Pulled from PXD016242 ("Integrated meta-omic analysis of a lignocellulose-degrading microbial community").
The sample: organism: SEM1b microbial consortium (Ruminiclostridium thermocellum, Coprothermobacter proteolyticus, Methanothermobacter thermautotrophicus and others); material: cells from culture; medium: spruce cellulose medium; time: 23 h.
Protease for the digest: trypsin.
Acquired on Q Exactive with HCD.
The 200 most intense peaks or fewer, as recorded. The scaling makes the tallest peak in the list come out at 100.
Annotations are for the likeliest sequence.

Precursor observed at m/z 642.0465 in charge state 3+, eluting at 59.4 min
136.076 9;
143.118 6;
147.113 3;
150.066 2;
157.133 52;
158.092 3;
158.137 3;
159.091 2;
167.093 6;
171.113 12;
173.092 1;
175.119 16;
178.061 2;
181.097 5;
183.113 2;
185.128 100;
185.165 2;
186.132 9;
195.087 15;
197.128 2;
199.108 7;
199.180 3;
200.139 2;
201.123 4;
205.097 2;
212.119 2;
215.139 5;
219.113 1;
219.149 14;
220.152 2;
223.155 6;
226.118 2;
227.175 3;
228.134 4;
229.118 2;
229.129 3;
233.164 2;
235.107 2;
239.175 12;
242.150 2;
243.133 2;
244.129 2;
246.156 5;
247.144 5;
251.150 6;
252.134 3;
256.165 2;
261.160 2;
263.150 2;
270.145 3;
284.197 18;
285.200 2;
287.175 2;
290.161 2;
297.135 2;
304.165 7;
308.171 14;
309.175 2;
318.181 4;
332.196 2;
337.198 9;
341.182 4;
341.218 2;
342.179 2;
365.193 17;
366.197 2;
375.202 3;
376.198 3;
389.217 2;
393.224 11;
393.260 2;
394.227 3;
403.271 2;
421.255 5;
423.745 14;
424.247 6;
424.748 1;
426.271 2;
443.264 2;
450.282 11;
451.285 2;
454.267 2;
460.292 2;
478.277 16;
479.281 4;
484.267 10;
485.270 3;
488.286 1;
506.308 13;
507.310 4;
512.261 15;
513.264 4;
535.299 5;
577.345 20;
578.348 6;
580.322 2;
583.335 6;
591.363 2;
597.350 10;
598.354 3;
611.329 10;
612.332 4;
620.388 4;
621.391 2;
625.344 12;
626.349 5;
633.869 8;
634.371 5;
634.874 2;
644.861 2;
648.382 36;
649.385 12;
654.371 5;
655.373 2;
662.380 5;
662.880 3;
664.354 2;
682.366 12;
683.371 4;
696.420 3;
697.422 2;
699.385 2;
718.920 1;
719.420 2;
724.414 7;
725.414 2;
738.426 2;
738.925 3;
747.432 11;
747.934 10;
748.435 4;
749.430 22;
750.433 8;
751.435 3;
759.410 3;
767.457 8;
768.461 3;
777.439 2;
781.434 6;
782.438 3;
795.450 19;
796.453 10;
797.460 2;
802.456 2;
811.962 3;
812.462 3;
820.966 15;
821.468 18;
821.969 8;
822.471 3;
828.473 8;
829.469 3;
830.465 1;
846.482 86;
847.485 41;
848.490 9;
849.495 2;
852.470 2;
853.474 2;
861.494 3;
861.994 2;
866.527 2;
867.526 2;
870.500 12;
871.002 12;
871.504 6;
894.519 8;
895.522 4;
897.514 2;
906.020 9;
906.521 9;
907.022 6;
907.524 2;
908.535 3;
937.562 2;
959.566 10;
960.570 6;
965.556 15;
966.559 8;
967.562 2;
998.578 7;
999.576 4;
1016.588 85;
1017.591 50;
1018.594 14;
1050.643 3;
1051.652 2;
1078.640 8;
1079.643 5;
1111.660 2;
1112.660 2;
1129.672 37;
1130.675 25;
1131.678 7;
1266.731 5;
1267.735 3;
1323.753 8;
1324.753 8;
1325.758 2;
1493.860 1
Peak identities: 143.12 is AV-CO internal; 157.13 is a2; 158.09 is y1-NH3; 158.14 is a2 iso1; 167.09 is GH-CO internal; 171.11 is AV internal; 173.09 is TA internal; 175.12 is y1; 181.10 is PT-H2O internal; 185.13 is b2; 186.13 is b2 iso1; 195.09 is GH internal; 199.11 is PT internal; 205.10 is FG internal; 219.11 is FA internal; 219.15 is VF-CO internal; 220.15 is VF-CO internal iso1; 223.16 is HI-CO internal; 226.12 is TAA-H2O internal; 228.13 is GLG internal; 229.13 is y2-NH3; 233.16 is LF-CO internal; 244.13 is TAA internal; 246.16 is y2; 247.14 is VF internal; 251.15 is HI internal; 252.13 is PTA-H2O internal; 256.17 is AAL internal; 261.16 is LF internal; 270.15 is PTA internal; 284.20 is b3; 285.20 is b3 iso1; 304.17 is VFG internal; 308.17 is LGH internal; 309.18 is LGH internal iso1; 318.18 is AVF internal; 332.20 is ALF internal; 341.18 is PTAA internal; 365.19 is GLGH internal; 366.20 is GLGH internal iso1; 375.20 is AVFG internal; 376.20 is y3-NH3; 393.22 is y3; 394.23 is y3 iso1; 421.26 is LGHI internal; 423.75 is y8 2+; 424.25 is y8 2+ iso1; 424.75 is y8 2+ iso2; 454.27 is PTAAL internal; 460.29 is a5; 488.29 is b5; 506.31 is y4; 507.31 is y4 iso1; 577.35 is y5; 578.35 is y5 iso1; 633.87 is y12 2+; 634.37 is y12 2+ iso1; 634.87 is y12 2+ iso2; 648.38 is y6; 649.39 is y6 iso1; 662.38 is y13 2+; 662.88 is y13 2+ iso1; 718.92 is y14 2+; 719.42 is y14 2+ iso1; 738.43 is y15-H2O 2+; 738.93 is y15-NH3 2+; 747.43 is y15 2+; 747.93 is y15 2+ iso1; 748.44 is y15 2+ iso2; 749.43 is y7; 750.43 is y7 iso1; 751.44 is y7 iso2; 767.46 is a8; 768.46 is a8 iso1; 777.44 is b8-H2O; 795.45 is b8; 796.45 is b8 iso1; 797.46 is b8 iso2; 811.96 is y16-H2O 2+; 812.46 is y16-H2O 2+ iso1; 820.97 is y16 2+; 821.47 is y16 2+ iso1; 821.97 is y16 2+ iso2; 822.47 is y16 2+ iso3; 828.47 is y8-H2O; 829.47 is y8-H2O iso1; 846.48 is y8; 847.49 is y8 iso1; 848.49 is y8 iso2; 849.50 is y8 iso3; 861.49 is y17-H2O 2+; 861.99 is y17-H2O 2+ iso1; 870.50 is y17 2+; 871.00 is y17 2+ iso1; 871.50 is y17 2+ iso2; 897.51 is y18-NH3 2+; 906.02 is y18 2+; 906.52 is y18 2+ iso1; 907.02 is y18 2+ iso2; 907.52 is y18 2+ iso3; 908.54 is b9; 937.56 is a10; 959.57 is y9; 960.57 is y9 iso1; 965.56 is b10; 966.56 is b10 iso1; 967.56 is b10 iso2; 998.58 is y10-H2O; 999.58 is y10-H2O iso1; 1016.59 is y10; 1017.59 is y10 iso1; 1018.59 is y10 iso2; 1050.64 is a11; 1051.65 is a11 iso1; 1078.64 is b11; 1079.64 is b11 iso1; 1111.66 is y11-H2O; 1112.66 is y11-H2O iso1; 1129.67 is y11; 1130.68 is y11 iso1; 1131.68 is y11 iso2; 1266.73 is y12; 1267.74 is y12 iso1; 1323.75 is y13; 1324.75 is y13 iso1; 1325.76 is y13 iso2; 1493.86 is y15
Proposed peptide: IAVFGLGHIGLPTAALFAR, 0.99
Monoisotopic mass: 1923.1094 Da | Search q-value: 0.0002 | From protein: UDP-N-acetyl-D-mannosamine dehydrogenase (DNK57_06925, A0A842YS85) | Organism: Methanothermobacter thermautotrophicus | Measured neutral mass: 1923.118 Da | Order not fixed by the main ion series: none